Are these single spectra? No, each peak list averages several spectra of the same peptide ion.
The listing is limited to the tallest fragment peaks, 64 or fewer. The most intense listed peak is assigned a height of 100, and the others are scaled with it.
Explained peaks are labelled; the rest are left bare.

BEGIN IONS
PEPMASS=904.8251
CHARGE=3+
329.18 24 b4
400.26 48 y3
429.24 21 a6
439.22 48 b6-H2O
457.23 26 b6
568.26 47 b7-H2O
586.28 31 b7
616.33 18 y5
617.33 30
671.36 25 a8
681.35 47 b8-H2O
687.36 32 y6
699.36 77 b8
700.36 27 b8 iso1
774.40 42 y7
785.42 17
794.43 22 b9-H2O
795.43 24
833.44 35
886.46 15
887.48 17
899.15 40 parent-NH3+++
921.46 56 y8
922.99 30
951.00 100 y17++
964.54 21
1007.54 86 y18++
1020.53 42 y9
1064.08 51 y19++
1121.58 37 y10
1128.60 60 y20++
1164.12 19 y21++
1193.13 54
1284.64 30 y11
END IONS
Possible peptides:
1) GTGLGAEIIGTFVLVYTVFSATDPKR, probability 99%
PTMs: none
Elemental formula: C125H198N30O37
Calculated mass: 2711.4534 Da
Share of listed intensity explained: 81%
Source protein: Aquaporin PIP2-1 (PIP2-1, Q84RL7)

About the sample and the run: Biological source: Zea mays. Fragmentation type: CID.